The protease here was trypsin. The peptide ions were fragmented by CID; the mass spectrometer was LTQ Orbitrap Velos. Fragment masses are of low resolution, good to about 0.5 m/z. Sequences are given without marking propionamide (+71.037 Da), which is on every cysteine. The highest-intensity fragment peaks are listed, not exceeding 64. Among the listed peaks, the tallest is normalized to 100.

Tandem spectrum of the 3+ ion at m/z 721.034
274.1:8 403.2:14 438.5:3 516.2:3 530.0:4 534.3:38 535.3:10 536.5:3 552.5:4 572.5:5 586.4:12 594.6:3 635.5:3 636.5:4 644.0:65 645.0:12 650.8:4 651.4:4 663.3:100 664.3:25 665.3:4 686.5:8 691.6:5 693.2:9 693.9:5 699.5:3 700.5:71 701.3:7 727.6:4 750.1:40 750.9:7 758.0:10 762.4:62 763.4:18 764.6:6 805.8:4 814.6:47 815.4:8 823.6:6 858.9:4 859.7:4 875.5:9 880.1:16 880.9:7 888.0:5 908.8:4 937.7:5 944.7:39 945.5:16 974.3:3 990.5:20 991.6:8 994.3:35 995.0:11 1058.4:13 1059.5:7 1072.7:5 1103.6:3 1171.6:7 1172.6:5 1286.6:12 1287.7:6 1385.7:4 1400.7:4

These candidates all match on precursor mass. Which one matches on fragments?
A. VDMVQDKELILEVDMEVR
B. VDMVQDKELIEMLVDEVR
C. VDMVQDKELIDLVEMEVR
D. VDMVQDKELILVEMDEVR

C
Matched b and y ions by option: 18 for A, 17 for B, 26 for C and 16 for D.

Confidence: 0.99
What each peak is: 663.3 (y5); 700.5 (b12²⁺); 644.0 (b11²⁺); 762.4 (y6); 814.6 (b14²⁺); 750.1 (b13²⁺); 944.7 (b16²⁺); 534.3 (y4); 994.3 (b17²⁺); 664.3 (y5+i); 990.5 (y8); 763.4 (y6+i); 880.1 (b15²⁺); 403.2 (y3); 1058.4 (b9); 1286.6 (b11); 586.4 (b10²⁺); 535.3 (y4+i); 875.5 (y7); 274.1 (y2); 991.6 (y8+i); 1059.5 (b9+i); 1171.6 (b10); 1287.7 (b11+i); 1172.6 (b10+i); 552.5 (y9²⁺); 858.9 (y14²⁺); 1103.6 (y9); 516.2 (y4-H2O)